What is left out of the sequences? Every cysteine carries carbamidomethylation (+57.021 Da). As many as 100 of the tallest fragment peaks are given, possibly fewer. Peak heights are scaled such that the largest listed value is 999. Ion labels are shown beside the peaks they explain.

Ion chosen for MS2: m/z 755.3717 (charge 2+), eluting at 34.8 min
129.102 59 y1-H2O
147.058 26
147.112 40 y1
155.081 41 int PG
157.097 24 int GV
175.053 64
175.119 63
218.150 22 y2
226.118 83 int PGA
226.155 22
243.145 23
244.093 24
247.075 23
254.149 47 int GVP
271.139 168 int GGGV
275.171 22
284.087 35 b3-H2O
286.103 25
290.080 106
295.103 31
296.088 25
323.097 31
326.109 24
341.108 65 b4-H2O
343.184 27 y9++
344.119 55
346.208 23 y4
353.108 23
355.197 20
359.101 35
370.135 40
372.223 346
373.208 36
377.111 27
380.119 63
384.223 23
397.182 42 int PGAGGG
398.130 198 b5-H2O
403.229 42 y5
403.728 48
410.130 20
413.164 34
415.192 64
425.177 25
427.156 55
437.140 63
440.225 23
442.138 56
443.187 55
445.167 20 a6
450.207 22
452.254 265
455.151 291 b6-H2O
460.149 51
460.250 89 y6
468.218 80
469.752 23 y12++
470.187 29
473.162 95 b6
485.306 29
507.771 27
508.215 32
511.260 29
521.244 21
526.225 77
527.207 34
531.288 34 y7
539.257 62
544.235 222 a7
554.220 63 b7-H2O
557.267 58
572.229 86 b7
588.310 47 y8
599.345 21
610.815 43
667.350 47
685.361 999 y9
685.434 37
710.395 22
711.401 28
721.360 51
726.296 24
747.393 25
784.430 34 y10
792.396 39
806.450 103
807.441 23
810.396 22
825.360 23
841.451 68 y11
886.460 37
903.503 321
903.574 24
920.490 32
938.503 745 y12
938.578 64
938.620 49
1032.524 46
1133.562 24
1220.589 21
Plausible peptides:
1) EN(deam)GGGGVPGVPGAGGGAAK: 0.99
PTMs: deamidation on N2 | Monoisotopic mass: 1508.7219 Da | Error: +4.6 ppm | Backbone bonds with an ion: 12 of 18 | Organism: Homo sapiens | Residues the ladder does not order: E1-G6, G16-A17

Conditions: The sample comes from Homo sapiens. Recorded for this sample: clinical group: histologically normal; time: adult; material: CD8+ T cells; extract: basic reversed-phase peptide fractionation; method: basic reversed-phase fractionation, LTQ Orbitrap Elite; fraction: 21. Protease for the digest: trypsin. For these spectra the fragmentation method was HCD.